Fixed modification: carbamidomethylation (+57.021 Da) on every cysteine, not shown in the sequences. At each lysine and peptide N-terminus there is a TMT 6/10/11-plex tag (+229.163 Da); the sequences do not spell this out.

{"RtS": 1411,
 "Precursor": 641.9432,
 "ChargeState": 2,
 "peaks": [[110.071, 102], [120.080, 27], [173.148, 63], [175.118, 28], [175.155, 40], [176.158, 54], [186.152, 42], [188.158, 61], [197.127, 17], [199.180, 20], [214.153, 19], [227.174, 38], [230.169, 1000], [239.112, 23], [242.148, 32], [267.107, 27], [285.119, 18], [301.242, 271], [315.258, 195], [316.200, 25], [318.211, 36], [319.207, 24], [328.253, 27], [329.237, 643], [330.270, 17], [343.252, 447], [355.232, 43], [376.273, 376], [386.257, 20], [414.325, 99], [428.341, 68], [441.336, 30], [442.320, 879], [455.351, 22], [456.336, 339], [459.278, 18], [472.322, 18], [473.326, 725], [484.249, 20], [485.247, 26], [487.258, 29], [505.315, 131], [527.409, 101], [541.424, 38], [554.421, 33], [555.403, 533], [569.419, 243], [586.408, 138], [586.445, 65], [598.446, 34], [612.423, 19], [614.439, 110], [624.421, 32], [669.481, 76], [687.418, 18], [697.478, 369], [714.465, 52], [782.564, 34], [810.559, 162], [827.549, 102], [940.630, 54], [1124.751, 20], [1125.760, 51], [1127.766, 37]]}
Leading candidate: LILQLPK, probability 85% or ILLQLPK, probability 5% or LLLQIPK, probability 5%
Monoisotopic mass: 1281.8790 Da | Error: -5.6 ppm | Cleavages seen: 6 of 6 | Precursor neutral mass: 1281.872 Da
Interpreted peaks (first sequence): y1 = 376.273, y2 = 473.326, y3 = 586.408, y4 = 714.465, y5 = 827.549, y6 = 940.630, b1 = 343.252, b2 = 456.336, b3 = 569.419, b4 = 697.478, b5 = 810.559, a1 = 315.258, a2 = 428.341, a3 = 541.424, a4 = 669.481, a5 = 782.564, int. ILQ = 355.232, cleaved tag = 230.169

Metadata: The digest was prepared with trypsin. The spectra were recorded with HCD fragmentation.